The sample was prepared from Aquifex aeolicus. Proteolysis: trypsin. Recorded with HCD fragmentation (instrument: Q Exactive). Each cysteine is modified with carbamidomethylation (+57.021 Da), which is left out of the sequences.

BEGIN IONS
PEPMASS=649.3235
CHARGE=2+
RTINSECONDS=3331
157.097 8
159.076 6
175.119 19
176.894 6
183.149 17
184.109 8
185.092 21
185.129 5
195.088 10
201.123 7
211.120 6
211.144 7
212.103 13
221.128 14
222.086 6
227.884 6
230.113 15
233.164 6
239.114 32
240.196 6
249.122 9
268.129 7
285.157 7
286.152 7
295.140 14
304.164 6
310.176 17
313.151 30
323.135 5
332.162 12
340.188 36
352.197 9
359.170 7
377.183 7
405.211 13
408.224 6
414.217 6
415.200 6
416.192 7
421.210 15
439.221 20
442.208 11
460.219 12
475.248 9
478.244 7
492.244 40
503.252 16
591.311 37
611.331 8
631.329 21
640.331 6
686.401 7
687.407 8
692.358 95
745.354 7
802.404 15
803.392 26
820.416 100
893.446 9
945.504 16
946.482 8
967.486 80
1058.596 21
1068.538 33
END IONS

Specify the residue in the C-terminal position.
Arginine, written R.

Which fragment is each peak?
| m/z | ion |
|---|---|
| 175.119 | y1 +R |
| 304.164 | y2 +E |
| 405.211 | y3 +T |
| 492.244 | y4 +S |
| 591.311 | y5 +V |
| 692.358 | y6 +T |
| 820.416 | y7 +Q |
| 967.486 | y8 +F |
| 1068.538 | y9 +T |
| 230.113 | b3 +AGT |
| 893.446 | b9 |
| 286.152 | y2-H2O |
| 802.404 | y7-H2O |
| 803.392 | y7-NH3 |
| 475.248 | y8-H2O²⁺ |
| 212.103 | b3-H2O |
| 313.151 | b4-H2O |
| 460.219 | b5-H2O |
| 159.076 | internal GT |
| 201.123 | internal TV |
| 221.128 | internal TF-CO |
| 249.122 | internal TF |
| 359.170 | internal TFQ-H2O |
| 377.183 | internal TFQ |

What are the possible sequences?
AGTTFQTVSTER (99%)

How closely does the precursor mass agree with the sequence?
Theory gives m/z 649.3228; the error is then +1.1 ppm.

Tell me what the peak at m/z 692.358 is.
m/z 692.358 is identified as y6, representing the last 6 residues (TVSTER), charge 1+.

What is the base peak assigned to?
Assignment for m/z 820.416: y7, i.e. the last 7 residues (QTVSTER), charge 1+.

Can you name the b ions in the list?
b3 and b9.